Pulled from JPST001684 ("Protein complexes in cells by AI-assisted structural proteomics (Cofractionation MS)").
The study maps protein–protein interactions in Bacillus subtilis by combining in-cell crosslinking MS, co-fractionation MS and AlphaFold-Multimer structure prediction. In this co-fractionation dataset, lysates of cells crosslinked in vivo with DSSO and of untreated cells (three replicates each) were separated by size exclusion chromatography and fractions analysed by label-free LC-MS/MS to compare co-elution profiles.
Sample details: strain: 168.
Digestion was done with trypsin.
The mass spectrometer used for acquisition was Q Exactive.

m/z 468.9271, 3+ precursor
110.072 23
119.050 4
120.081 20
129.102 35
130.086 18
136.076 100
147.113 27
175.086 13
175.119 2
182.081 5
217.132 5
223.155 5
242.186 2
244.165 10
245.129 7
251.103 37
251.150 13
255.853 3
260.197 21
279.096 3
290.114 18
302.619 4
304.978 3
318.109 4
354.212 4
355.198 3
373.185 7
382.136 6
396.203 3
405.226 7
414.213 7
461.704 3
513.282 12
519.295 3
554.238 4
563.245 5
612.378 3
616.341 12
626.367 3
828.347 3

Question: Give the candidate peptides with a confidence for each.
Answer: HLYVLYPFQPK
ID confidence: 99%

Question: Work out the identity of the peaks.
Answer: [(110.07, "Imm-H"), (120.08, "Imm-F"), (129.10, "y(1)-18"), (130.09, "y(1)-17"), (136.08, "Imm-Y"), (147.11, "y(1)"), (217.13, "int. PF-28"), (223.16, "a(2)"), (244.17, "y(2)"), (245.13, "int. PF"), (251.15, "b(2)"), (354.21, "y(3)-18"), (355.20, "y(3)-17"), (373.19, "int. PFQ"), (396.20, "b(3)-18"), (414.21, "b(3)"), (513.28, "b(4)"), (519.30, "y(4)"), (616.34, "y(5)"), (626.37, "b(5)")]

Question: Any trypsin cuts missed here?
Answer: No missed cleavages.

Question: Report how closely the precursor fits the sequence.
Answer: We calculate m/z 468.9273, so the error is -0.5 ppm.

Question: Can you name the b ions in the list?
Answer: b2, b3, b4 and b5.